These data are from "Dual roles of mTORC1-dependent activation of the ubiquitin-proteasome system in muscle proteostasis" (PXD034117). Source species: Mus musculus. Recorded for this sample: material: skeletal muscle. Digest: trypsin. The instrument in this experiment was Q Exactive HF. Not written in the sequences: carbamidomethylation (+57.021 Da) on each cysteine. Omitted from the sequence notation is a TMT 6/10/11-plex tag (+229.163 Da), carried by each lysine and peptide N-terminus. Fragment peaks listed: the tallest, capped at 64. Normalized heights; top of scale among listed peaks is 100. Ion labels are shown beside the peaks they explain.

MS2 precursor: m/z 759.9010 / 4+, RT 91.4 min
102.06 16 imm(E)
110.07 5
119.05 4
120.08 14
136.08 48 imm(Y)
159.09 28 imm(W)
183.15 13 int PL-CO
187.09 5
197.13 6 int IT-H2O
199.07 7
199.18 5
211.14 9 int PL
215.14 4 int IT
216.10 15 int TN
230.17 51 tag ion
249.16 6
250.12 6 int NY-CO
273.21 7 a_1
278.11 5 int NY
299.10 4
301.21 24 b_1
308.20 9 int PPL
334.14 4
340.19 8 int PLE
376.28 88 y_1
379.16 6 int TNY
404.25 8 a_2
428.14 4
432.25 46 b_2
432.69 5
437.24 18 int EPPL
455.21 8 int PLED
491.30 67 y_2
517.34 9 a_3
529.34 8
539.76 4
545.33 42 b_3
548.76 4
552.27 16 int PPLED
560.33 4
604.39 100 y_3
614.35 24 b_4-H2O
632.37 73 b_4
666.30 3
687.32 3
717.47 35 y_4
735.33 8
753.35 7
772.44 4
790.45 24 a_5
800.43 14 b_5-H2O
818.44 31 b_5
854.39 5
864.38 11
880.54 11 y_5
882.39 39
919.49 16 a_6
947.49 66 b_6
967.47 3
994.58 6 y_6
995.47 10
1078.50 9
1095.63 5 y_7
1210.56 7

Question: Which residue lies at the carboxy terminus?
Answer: Lysine (K).

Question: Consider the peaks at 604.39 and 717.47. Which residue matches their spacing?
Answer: The gap equals 113.08 and corresponds to leucine or isoleucine (L/I), which has a residue mass of 113.08.

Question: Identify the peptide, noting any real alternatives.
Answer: AMLSWEPPLEDGGSEITNYIIDK
Conf.: high, 99%

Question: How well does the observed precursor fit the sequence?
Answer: The m/z calculates to 759.8965, so the error is +6.0 ppm.